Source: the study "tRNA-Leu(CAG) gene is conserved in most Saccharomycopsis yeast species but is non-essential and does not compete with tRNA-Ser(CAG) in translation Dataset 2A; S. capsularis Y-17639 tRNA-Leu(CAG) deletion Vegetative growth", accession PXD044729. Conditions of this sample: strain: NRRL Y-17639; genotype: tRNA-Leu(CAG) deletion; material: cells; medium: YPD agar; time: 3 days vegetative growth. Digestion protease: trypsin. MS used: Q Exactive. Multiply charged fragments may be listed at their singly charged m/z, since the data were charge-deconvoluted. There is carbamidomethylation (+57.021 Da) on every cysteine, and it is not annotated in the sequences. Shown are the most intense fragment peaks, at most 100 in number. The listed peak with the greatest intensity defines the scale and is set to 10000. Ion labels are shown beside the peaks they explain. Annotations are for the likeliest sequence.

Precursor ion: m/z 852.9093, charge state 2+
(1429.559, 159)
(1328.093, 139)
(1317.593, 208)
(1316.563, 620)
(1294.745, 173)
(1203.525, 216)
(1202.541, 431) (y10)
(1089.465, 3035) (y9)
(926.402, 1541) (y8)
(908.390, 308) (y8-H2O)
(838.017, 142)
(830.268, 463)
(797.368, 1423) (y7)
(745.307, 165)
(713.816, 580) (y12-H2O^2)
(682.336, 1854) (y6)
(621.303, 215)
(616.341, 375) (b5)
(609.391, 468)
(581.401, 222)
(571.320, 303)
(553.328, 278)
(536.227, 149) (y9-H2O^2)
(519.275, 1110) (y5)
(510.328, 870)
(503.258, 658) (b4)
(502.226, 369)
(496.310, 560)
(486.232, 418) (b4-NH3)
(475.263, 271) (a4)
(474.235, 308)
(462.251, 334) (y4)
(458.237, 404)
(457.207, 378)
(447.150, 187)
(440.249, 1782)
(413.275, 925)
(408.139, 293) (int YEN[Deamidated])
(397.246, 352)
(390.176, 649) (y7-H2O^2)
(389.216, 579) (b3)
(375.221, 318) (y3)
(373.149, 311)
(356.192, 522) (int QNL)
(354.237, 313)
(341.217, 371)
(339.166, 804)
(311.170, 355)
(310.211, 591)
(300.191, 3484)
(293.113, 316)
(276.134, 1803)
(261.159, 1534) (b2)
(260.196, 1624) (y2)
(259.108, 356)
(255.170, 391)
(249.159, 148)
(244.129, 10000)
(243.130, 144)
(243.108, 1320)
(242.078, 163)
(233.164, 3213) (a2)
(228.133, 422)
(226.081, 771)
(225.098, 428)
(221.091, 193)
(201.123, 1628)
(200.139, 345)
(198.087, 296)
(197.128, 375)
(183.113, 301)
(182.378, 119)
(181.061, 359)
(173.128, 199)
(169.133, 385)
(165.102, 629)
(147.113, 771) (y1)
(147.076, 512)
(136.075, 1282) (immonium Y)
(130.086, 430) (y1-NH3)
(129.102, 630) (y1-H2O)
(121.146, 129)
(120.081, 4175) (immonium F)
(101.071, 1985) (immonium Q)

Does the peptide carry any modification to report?
Modified: yes (deamidation on N8).

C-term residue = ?
K = lysine.

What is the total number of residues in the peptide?
14 residues long.

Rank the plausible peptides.
  IFQNLYEN[Deamidated]YGSDLK (almost certain, 99%)

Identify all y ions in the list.
y1, y2, y3, y4, y5, y6, y7, y8, y9 and y10.